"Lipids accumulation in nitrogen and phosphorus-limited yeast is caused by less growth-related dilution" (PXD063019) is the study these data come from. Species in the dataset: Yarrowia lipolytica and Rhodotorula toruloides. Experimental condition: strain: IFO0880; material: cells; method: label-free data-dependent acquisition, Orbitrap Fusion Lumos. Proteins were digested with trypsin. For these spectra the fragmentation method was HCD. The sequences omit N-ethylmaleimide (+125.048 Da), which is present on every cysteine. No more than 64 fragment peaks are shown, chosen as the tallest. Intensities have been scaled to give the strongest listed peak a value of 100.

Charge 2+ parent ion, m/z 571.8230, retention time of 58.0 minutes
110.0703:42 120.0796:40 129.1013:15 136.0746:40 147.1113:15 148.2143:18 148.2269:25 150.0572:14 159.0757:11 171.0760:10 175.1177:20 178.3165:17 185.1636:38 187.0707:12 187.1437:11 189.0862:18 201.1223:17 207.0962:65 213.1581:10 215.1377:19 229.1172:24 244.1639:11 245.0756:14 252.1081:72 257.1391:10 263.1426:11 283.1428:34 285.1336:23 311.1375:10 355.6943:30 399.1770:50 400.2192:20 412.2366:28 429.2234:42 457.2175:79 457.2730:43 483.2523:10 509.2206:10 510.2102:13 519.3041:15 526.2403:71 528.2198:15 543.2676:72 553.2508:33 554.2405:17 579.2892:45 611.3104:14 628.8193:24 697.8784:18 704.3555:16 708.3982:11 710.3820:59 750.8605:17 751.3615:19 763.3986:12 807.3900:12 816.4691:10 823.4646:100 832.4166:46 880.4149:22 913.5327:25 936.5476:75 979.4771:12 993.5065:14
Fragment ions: 207.0962 is y_2 | 400.2192 is b_4 | 611.3104 is b_6 | 710.3820 is b_7 | 355.6943 is b_7++ | 823.4646 is b_8 | 412.2366 is b_8++ | 936.5476 is b_9 | 519.3041 is b_10++ | 189.0862 is y_2-H2O | 283.1428 is b_3-H2O
Proposed sequence: KDGVPNVLITS (firm, 99%)
Mods: none | Chemical formula: C50H87N13O17 | Mass error: -2.5 ppm | Share of listed intensity explained: 26% | Backbone bonds with an ion: 6 of 10 | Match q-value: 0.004 | Cleavage: one end was not made by the enzyme | Stretches of unproven order: K1-V4, P5-N6